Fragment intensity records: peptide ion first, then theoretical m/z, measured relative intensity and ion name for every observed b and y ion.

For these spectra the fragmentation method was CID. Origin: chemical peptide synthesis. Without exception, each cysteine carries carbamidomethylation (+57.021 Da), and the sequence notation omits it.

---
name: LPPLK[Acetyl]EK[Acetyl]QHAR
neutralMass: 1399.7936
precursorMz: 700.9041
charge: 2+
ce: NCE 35
mz: [211.144, 246.156, 308.197, 383.215, 421.281, 490.767, 511.274, 547.309, 578.330, 591.386, 595.836, 613.848, 644.362, 681.379, 720.429, 810.422, 890.535, 980.527, 1018.593, 1093.611, 1155.652, 1190.664, 1226.689]
i: [2, 2, 2, 6, 2, 3, 7, 1, 24, 7, 53, 2, 100, 8, 4, 13, 4, 10, 4, 3, 4, 42, 10]
annotation: ["b_2", "y_2", "b_3", "y_3", "b_4", "y_7^2", "y_4", "y_8^2", "b_9^2", "b_5", "y_9^2", "b_10^2", "y_10^2", "y_5", "b_6", "y_6", "b_7", "y_7", "b_8", "y_8", "b_9", "y_9", "b_10"]

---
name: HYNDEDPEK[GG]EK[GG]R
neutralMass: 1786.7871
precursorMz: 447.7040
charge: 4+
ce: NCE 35
mz: [301.130, 330.125, 338.849, 377.191, 387.638, 394.722, 414.839, 415.172, 417.257, 420.206, 436.164, 459.244, 507.770, 530.199, 546.299, 565.283, 629.805, 659.242, 774.269]
i: [3, 9, 46, 6, 7, 3, 5, 5, 2, 2, 1, 1, 100, 16, 1, 29, 2, 8, 9]
annotation: ["b_2", "b_5^2", "y_6^3", "y_7^3", "b_6^2", "y_4^2", "b_9^3", "b_3", "y_2", "y_8^3", "b_7^2", "y_5^2", "y_6^2", "b_4", "y_3", "y_7^2", "y_8^2", "b_5", "b_6"]

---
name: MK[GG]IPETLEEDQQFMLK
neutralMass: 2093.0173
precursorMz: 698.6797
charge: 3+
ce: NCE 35
mz: [244.138, 260.197, 357.186, 374.186, 391.237, 397.715, 407.710, 455.229, 464.252, 487.270, 519.750, 528.773, 538.306, 584.322, 593.295, 640.813, 650.808, 666.364, 691.337, 713.365, 714.837, 755.858, 778.867, 794.423, 804.385, 814.413, 852.401, 860.927, 909.450, 917.921, 927.497, 974.463, 981.996, 1038.492, 1056.539, 1167.535, 1185.582, 1300.609]
i: [2, 21, 6, 11, 30, 2, 4, 19, 16, 36, 19, 20, 43, 14, 19, 6, 12, 32, 4, 5, 9, 2, 25, 14, 9, 20, 38, 8, 44, 53, 22, 100, 4, 22, 11, 10, 2, 1]
annotation: ["b_3^2", "y_2", "b_5^2", "b_2", "y_3", "y_6^2", "b_6^2", "y_7^2", "b_7^2", "b_3", "y_8^2", "b_8^2", "y_4", "b_4", "b_9^2", "y_10^2", "b_10^2", "y_5", "y_11^2", "b_5", "b_11^2", "y_12^2", "b_12^2", "y_6", "y_13^2", "b_6", "b_13^2", "y_14^2", "y_7", "b_14^2", "b_7", "b_15^2", "y_15^2", "y_8", "b_8", "y_9", "b_9", "b_10"]

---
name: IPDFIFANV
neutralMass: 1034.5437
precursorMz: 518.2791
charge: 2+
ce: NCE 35
mz: [211.144, 232.129, 303.166, 450.235, 473.239, 563.319, 586.324, 733.392, 804.429, 918.472]
i: [2, 19, 13, 69, 6, 4, 100, 45, 47, 69]
annotation: ["b_2", "y_2", "y_3", "y_4", "b_4", "y_5", "b_5", "b_6", "b_7", "b_8"]

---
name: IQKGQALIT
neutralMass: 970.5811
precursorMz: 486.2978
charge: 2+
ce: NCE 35
mz: [233.150, 242.150, 346.234, 365.727, 370.245, 417.271, 427.266, 429.756, 555.325, 602.351, 626.362, 730.446, 739.446, 852.530, 858.504]
i: [19, 22, 4, 1, 47, 11, 100, 5, 11, 5, 10, 38, 62, 12, 3]
annotation: ["y_2", "b_2", "y_3", "y_7^2", "b_3", "y_4", "b_4", "y_8^2", "b_5", "y_6", "b_6", "y_7", "b_7", "b_8", "y_8"]

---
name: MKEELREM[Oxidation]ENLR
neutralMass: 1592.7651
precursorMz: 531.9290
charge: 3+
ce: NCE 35
mz: [260.143, 389.185, 402.246, 482.237, 518.228, 538.779, 603.301, 667.822, 731.870]
i: [6, 3, 2, 3, 3, 11, 17, 100, 22]
annotation: ["b_2", "b_3", "y_3", "y_7^2", "b_4", "y_8^2", "y_9^2", "y_10^2", "y_11^2"]

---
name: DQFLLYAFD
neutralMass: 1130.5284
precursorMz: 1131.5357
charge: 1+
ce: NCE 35
mz: [504.245, 617.329, 628.298, 741.382, 780.393, 851.430, 888.450, 998.498]
i: [2, 9, 3, 2, 22, 50, 2, 100]
annotation: ["b_4", "b_5", "y_5", "y_6", "b_6", "b_7", "y_7", "b_8"]

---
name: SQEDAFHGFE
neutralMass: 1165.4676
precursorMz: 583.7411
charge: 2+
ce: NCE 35
mz: [216.098, 295.129, 345.140, 352.150, 436.680, 460.167, 476.196, 489.209, 510.215, 531.205, 540.225, 636.278, 678.273, 707.315, 815.332, 822.342, 872.353, 951.384, 1019.422]
i: [23, 2, 10, 2, 2, 8, 1, 14, 14, 15, 8, 18, 5, 16, 7, 38, 3, 100, 24]
annotation: ["b_2", "y_2", "b_3", "y_3", "b_8^2", "b_4", "y_8^2", "y_4", "b_9^2", "b_5", "y_9^2", "y_5", "b_6", "y_6", "b_7", "y_7", "b_8", "y_8", "b_9"]

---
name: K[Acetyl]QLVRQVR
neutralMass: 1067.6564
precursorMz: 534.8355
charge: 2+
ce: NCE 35
mz: [175.119, 256.166, 274.187, 299.171, 329.211, 334.216, 385.753, 398.245, 402.246, 412.255, 447.780, 449.783, 511.324, 558.347, 657.415, 667.425, 770.500, 795.484, 894.552, 898.558]
i: [45, 1, 10, 59, 4, 6, 17, 18, 35, 49, 9, 13, 23, 6, 7, 23, 10, 26, 100, 3]
annotation: ["y_1", "b_4^2", "y_2", "b_2", "y_5^2", "b_5^2", "y_6^2", "b_6^2", "y_3", "b_3", "b_7^2", "y_7^2", "b_4", "y_4", "y_5", "b_5", "y_6", "b_6", "b_7", "y_7"]

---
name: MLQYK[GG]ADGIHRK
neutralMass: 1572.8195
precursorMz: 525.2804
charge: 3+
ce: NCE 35
mz: [245.132, 303.214, 305.693, 363.206, 373.190, 398.725, 440.273, 482.731, 511.242, 519.794, 601.325, 610.378, 665.355, 714.364, 721.897, 725.405, 964.456]
i: [7, 1, 12, 1, 4, 2, 4, 1, 3, 1, 47, 5, 100, 1, 24, 1, 2]
annotation: ["b_2", "y_2", "y_5^2", "y_6^2", "b_3", "y_7^2", "y_3", "b_7^2", "b_8^2", "y_8^2", "y_9^2", "y_5", "y_10^2", "b_11^2", "y_11^2", "y_6", "b_7"]

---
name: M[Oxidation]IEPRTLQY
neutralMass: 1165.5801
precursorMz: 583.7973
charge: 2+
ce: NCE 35
mz: [182.081, 261.127, 310.140, 372.689, 389.216, 390.169, 429.231, 493.260, 524.271, 643.323, 680.373, 744.371, 777.425, 857.455, 906.468, 985.514]
i: [3, 17, 5, 2, 1, 29, 4, 100, 1, 2, 1, 2, 53, 25, 29, 14]
annotation: ["y_1", "b_2", "y_2", "b_6^2", "y_6^2", "b_3", "b_7^2", "b_8^2", "y_4", "b_5", "y_5", "b_6", "y_6", "b_7", "y_7", "b_8"]

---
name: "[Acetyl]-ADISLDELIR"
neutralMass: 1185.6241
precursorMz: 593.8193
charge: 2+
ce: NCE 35
mz: [175.119, 229.082, 288.203, 323.182, 342.166, 379.724, 401.287, 423.240, 429.198, 479.782, 530.330, 537.295, 542.282, 645.357, 657.309, 758.441, 786.352, 845.473, 899.436, 958.557, 1012.520, 1073.584]
i: [12, 5, 49, 2, 33, 1, 15, 1, 27, 11, 18, 31, 15, 54, 5, 37, 16, 100, 52, 2, 56, 1]
annotation: ["y_1", "b_2", "y_2", "y_5^2", "b_3", "y_6^2", "y_3", "y_7^2", "b_4", "y_8^2", "y_4", "y_9^2", "b_5", "y_5", "b_6", "y_6", "b_7", "y_7", "b_8", "y_8", "b_9", "y_9"]

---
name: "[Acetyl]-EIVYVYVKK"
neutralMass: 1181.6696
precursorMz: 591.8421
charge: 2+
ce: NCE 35
mz: [275.208, 285.145, 374.276, 384.213, 400.239, 449.773, 506.315, 518.789, 537.340, 547.276, 636.408, 646.345, 799.471, 809.408, 898.540, 908.476, 1011.624, 1036.571]
i: [5, 35, 4, 26, 2, 19, 65, 3, 23, 20, 27, 10, 100, 11, 40, 4, 7, 2]
annotation: ["y_2", "b_2", "y_3", "b_3", "y_6^2", "y_7^2", "y_8^2", "b_8^2", "y_4", "b_4", "y_5", "b_5", "y_6", "b_6", "y_7", "b_7", "y_8", "b_8"]